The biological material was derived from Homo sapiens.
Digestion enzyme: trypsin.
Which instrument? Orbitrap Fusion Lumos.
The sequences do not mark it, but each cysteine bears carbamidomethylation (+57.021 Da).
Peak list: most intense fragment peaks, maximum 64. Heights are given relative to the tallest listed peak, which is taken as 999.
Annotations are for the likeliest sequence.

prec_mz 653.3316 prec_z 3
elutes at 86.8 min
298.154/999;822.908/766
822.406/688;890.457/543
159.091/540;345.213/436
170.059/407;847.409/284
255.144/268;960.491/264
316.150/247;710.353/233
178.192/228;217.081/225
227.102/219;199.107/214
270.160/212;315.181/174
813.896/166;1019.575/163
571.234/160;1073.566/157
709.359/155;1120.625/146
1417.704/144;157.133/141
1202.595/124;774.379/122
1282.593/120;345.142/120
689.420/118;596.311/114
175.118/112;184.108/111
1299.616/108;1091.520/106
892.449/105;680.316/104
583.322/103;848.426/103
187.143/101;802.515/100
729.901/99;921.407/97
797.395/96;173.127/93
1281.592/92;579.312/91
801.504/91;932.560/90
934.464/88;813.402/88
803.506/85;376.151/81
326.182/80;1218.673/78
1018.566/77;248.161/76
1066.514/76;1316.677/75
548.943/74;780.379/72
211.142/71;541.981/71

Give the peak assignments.
m/z 248.16: y2+ +TK
m/z 345.21: y3+ +P
m/z 579.31: y5+ +SF
m/z 710.35: y6+ +M
m/z 847.41: y7+ +H
m/z 960.49: y8+ +L
m/z 1073.57: y9+ +I
m/z 1316.68: y11+ +NE
m/z 1417.70: y12+ +T
m/z 709.36: y12++
m/z 822.41: y14++ +PE
m/z 315.18: b2+ +WK
m/z 813.40: y14-H2O++
m/z 813.90: y14-NH3++
m/z 298.15: b2-NH3+
m/z 345.14: int(ETN)
m/z 571.23: int(PETNE)
m/z 159.09: imm. W
m/z 822.91: y14++ isotope

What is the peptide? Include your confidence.
WKPETNEILHMSFPTK
Probability: 99%
Not ruled out: n/a

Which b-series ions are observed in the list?
b2.

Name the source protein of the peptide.
Trimeric intracellular cation channel type A (TMEM38A, Q9H6F2), residues 173 to 188.

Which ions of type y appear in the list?
y2, y3, y5, y6, y7, y8, y9, y11, y12 and y14.

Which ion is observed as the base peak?
m/z 298.154 is due to b2-NH3+, that is, the first 2 residues (WK), charge 1+ after loss of ammonia.